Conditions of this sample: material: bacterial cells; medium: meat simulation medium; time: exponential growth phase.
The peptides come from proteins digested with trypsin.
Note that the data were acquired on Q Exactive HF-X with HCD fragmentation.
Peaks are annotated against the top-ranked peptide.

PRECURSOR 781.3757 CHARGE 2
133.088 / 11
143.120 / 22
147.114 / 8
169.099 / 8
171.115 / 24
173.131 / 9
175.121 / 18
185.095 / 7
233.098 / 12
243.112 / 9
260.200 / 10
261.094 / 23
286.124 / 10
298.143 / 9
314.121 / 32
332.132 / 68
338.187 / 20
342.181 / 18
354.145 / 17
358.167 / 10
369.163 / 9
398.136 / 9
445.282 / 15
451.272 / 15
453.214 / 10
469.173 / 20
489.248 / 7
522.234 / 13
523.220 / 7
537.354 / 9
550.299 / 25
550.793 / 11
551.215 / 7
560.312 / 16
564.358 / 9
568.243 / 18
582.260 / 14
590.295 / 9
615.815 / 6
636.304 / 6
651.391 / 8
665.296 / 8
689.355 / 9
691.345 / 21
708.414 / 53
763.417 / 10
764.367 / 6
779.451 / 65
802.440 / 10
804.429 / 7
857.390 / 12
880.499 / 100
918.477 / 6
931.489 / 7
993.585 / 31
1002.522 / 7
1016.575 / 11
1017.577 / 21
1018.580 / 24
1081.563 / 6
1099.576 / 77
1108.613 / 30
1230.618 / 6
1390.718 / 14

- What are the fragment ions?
  147.114 y1
233.098 a2
260.200 y2
261.094 b2
298.143 int PAE
314.121 b3-18
332.132 b3
358.167 int LES[Formyl]
445.282 y4
560.312 y5
615.815 y11(2+)
689.355 y6
802.440 y7
931.489 y8
1002.522 y9
1081.563 y10-18
1099.576 y10
1230.618 y11

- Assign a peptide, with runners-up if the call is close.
  EMAMPAELES[Formyl]GQIK
ID confidence: 0.90

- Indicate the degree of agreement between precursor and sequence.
  Error +13.1 ppm vs. calculated m/z 781.3655.